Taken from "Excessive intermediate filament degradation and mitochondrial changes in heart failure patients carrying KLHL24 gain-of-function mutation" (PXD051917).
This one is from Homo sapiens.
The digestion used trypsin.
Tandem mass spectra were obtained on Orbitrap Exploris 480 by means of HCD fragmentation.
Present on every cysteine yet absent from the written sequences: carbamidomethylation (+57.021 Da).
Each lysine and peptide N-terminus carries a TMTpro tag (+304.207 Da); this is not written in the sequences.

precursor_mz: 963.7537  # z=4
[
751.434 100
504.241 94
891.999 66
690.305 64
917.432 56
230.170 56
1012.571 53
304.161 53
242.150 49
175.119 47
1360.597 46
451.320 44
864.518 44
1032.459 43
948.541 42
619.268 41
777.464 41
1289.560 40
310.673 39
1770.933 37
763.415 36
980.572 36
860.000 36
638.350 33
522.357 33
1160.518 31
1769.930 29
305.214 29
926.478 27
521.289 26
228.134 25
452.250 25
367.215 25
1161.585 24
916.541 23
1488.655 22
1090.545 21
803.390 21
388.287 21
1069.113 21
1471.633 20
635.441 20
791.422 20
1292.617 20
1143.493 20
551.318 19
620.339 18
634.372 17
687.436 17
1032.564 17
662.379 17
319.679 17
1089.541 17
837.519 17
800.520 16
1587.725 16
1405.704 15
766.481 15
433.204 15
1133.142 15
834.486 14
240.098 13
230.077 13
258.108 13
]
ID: M(+15.99)VSLLQEKNDLQLQVQAEQDNLADAEER
Confidence: 99%
Monoisotopic mass: 3850.9868 Da | Precursor mass error: -0.3 ppm | Intensity explained: 67% | Bond coverage: 25 of 27 | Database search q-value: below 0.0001 | Taxon: Homo sapiens | Precursor neutral mass: 3850.986 Da
Fragment matches:
[
751.434 100 (b4)
504.241 94 (y4)
891.999 66 (b10 2+)
690.305 64 (y6)
917.432 56 (y8)
230.170 56 (unknown)
1012.571 53 (b12 2+)
304.161 53 (y2)
242.150 49 (internal-LQ)
175.119 47 (y1)
1360.597 46 (y12)
451.320 44 (unknown)
864.518 44 (b5)
1032.459 43 (y9)
948.541 42 (b11 2+)
619.268 41 (y5)
777.464 41 (b8 2+)
1289.560 40 (y11)
310.673 39 (unknown)
1770.933 37 (unknown)
763.415 36 (unknown)
980.572 36 (unknown)
860.000 36 (unknown)
638.350 33 (b3)
522.357 33 (unknown)
1160.518 31 (y10)
1769.930 29 (unknown)
305.214 29 (whole tag)
926.478 27 (unknown)
521.289 26 (unknown)
228.134 25 (internal-QV)
452.250 25 (b1)
367.215 25 (unknown)
1161.585 24 (unknown)
916.541 23 (unknown)
1488.655 22 (y13)
1090.545 21 (unknown)
803.390 21 (y7)
388.287 21 (unknown)
1069.113 21 (b13 2+)
1471.633 20 (y13-NH3)
635.441 20 (unknown)
791.422 20 (internal-EKND)
1292.617 20 (unknown)
1143.493 20 (y10-NH3)
551.318 19 (b2)
620.339 18 (b3-H2O)
634.372 17 (unknown)
687.436 17 (b4-CH4SO)
1032.564 17 (unknown)
662.379 17 (internal-KND)
319.679 17 (unknown)
1089.541 17 (unknown)
837.519 17 (unknown)
800.520 16 (b5-CH4SO)
1587.725 16 (y14)
1405.704 15 (unknown)
766.481 15 (unknown)
433.204 15 (y3)
1133.142 15 (b14 2+)
834.486 14 (b9 2+)
240.098 13 (internal-QE-H2O)
230.077 13 (internal-ND)
258.108 13 (internal-QE)
]
Probable co-eluting peptide: SEIEYYAMLAK (2+), giving y1 (451.320) | b2 (521.289) | y2 (522.357) | b3 (634.372) | y3 (635.441) | b4 (763.415) | y4 (766.481) | y5 (837.519) | b5 (926.478) | b6 (1089.541)